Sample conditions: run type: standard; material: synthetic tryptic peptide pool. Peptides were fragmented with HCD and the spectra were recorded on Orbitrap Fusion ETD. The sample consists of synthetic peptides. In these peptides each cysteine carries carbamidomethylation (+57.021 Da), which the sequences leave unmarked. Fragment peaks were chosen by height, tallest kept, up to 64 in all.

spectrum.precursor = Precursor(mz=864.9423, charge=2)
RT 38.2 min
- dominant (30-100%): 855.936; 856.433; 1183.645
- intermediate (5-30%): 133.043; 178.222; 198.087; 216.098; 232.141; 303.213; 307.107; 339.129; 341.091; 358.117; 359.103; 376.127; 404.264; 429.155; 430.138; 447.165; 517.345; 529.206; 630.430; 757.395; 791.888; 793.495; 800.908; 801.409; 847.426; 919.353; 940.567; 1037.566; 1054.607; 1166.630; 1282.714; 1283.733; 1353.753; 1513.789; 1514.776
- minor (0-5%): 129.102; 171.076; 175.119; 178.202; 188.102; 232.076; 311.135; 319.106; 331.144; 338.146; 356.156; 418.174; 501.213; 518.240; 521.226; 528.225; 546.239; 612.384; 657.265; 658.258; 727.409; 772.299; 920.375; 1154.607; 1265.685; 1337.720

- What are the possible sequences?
  * QSCAVENFYILTRK [confident, 99%]

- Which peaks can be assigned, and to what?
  [(129.102, "y(1)-H2O"), (133.043, "Imm-C(cam)"), (188.102, "a(2)"), (198.087, "b(2)-H2O"), (216.098, "b(2)"), (232.076, "int CA"), (303.213, "y(2)"), (311.135, "int FY"), (319.106, "int SCA"), (331.144, "int CAV"), (358.117, "b(3)-H2O"), (359.103, "b(3)-NH3"), (376.127, "b(3)"), (404.264, "y(3)"), (418.174, "int SCAV"), (429.155, "b(4)-H2O"), (430.138, "b(4)-NH3"), (447.165, "b(4)"), (517.345, "y(4)"), (518.240, "a(5)"), (528.225, "b(5)-H2O"), (529.206, "b(5)-NH3"), (546.239, "b(5)"), (630.430, "y(5)"), (657.265, "b(6)-H2O"), (658.258, "b(6)-NH3"), (757.395, "y(12)++"), (772.299, "b(7)-NH3"), (791.888, "b(13)++"), (793.495, "y(6)"), (800.908, "y(13)++"), (801.409, "y(13)++ 13C"), (855.936, "prec-H2O++"), (856.433, "prec-NH3++"), (919.353, "b(8)-NH3"), (940.567, "y(7)"), (1037.566, "y(8)-NH3"), (1054.607, "y(8)"), (1166.630, "y(9)-NH3"), (1183.645, "y(9)"), (1265.685, "y(10)-NH3"), (1282.714, "y(10)"), (1283.733, "y(10) 13C"), (1353.753, "y(11)"), (1513.789, "y(12)"), (1514.776, "y(12) 13C")]